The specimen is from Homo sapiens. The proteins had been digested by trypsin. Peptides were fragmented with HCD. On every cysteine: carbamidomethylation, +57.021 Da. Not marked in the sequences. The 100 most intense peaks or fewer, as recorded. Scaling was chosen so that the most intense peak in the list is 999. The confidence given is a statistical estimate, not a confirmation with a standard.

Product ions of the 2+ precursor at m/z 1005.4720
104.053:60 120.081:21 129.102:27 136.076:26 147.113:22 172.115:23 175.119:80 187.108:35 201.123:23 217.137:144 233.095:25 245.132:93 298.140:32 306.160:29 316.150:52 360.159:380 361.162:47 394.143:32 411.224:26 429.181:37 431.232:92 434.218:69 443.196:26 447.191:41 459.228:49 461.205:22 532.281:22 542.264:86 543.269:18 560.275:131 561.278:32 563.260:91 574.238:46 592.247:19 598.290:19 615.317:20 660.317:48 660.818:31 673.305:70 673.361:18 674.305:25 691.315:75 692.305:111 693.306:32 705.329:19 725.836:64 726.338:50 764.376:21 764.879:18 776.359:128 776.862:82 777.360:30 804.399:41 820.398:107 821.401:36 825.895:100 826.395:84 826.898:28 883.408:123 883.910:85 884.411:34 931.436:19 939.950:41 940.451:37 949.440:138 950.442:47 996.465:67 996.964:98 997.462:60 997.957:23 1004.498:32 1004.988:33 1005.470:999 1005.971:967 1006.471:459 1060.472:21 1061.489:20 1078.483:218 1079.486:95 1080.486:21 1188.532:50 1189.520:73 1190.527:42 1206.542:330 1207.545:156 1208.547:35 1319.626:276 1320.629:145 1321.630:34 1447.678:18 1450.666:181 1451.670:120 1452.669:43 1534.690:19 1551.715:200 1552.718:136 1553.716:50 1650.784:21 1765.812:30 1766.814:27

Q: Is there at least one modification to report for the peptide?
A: No, there is none to report.

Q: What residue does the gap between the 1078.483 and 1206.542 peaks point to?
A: Subtraction gives 128.059, which matches the residue mass of glutamine (Q) (128.059).

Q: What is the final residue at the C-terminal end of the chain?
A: R (arginine).

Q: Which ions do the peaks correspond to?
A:
y_1 175.119
y_2 306.160
y_3 434.218
y_4 563.260
y_5 692.305
y_6 820.398
y_7 949.440
y_8 1078.483
y_9 1206.542
y_10 1319.626
y_10^2+ 660.317
y_11 1450.666
y_11^2+ 725.836
y_12 1551.715
y_12^2+ 776.359
y_13 1650.784
y_13^2+ 825.895
y_14 1765.812
y_14^2+ 883.408
y_15^2+ 939.950
b_2 245.132
b_3 360.159
b_4 459.228
b_5 560.275
b_6 691.315
b_7 804.399
b_12 1447.678
y_7-H2O 931.436
y_8-H2O 1060.472
y_9-H2O 1188.532
y_9-NH3 1189.520
y_12-NH3 1534.690
b_5-H2O 542.264
b_6-H2O 673.305
a_2 217.137
a_4 431.232
a_5 532.281
precursor-H2O^2+ 996.465
precursor-NH3^2+ 996.964
precursor^2+ 1005.470
internal-VT 201.123
internal-TM 233.095
internal-DVT-H2O 298.140
internal-DVT 316.150
internal-DVTM 447.191
imm M 104.053
b_3 isotope 361.162
b_5-H2O isotope 543.269
b_5 isotope 561.278
y_10^2+ isotope 660.818
b_6-H2O isotope 674.305
y_5 isotope 693.306
y_11^2+ isotope 726.338
y_12^2+ isotope 776.862
y_12^2+ 2nd isotope 777.360
y_6 isotope 821.401
y_13^2+ isotope 826.395
y_13^2+ 2nd isotope 826.898
y_14^2+ isotope 883.910
y_14^2+ 2nd isotope 884.411
y_15^2+ isotope 940.451
y_7 isotope 950.442
precursor-NH3^2+ isotope 997.462
precursor-NH3^2+ 2nd isotope 997.957
precursor^2+ isotope 1005.971
precursor^2+ 2nd isotope 1006.471
y_8 isotope 1079.486
y_8 2nd isotope 1080.486
y_9-NH3 isotope 1190.527
y_9 isotope 1207.545
y_9 2nd isotope 1208.547
y_10 isotope 1320.629
y_10 2nd isotope 1321.630
y_11 isotope 1451.670
y_11 2nd isotope 1452.669
y_12 isotope 1552.718
y_12 2nd isotope 1553.716
y_14 isotope 1766.814

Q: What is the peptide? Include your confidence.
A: MLDVTMLQEEKEEQMR (99%)